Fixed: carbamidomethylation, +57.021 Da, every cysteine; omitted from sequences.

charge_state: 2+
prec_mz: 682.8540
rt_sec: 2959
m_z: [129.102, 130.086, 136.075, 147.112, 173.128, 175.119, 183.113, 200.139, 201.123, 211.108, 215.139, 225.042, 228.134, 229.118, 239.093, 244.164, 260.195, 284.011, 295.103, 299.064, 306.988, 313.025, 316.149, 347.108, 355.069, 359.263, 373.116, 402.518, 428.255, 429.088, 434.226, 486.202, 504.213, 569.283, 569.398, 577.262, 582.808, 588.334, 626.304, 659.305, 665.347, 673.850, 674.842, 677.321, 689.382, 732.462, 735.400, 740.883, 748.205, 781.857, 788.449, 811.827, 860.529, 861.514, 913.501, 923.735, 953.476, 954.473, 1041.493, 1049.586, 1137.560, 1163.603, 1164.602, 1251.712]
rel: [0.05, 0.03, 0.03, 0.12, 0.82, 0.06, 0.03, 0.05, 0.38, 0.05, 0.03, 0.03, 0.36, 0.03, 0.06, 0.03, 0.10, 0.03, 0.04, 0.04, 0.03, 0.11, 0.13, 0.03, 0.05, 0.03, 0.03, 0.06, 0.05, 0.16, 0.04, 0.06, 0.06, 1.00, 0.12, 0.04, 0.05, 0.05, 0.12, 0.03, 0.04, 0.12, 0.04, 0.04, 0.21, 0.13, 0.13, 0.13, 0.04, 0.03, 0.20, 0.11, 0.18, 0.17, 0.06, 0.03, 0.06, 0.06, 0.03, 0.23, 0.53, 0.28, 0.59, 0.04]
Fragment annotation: y1-H2O at 129.102 | y1-NH3 at 130.086 | immonium Y at 136.075 | y1 at 147.112 | a2 at 173.128 | b2-H2O at 183.113 | b2 at 201.123 | y2 at 260.195 | b3 at 316.149 | y3 at 359.263 | b5-H2O at 486.202 | b5 at 504.213 | y5 at 569.398 | y10++ at 582.808 | precursor-H2O++ at 673.850 | y6 at 732.462 | y7 at 861.514 | y9 at 1049.586 | y10 at 1164.602
Best candidate: SIDGMQ[+0.9840]YPIVIK - 0.90
Modifications: deamidation on Q6; Intensity explained: 40%; Cleavages seen: 8 of 11; From protein: L-2-hydroxyglutarate dehydrogenase, mitochondrial (L2HGDH, Q9H9P8); Position in protein: 232-243; Organism: Homo sapiens; Neutral mass: 1363.693 Da; Residues the ladder does not order: S1-I2, G4-M5, P8-I9

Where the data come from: The sample under study is from Homo sapiens. The proteins had been digested by trypsin. Precursor fragmentation: HCD.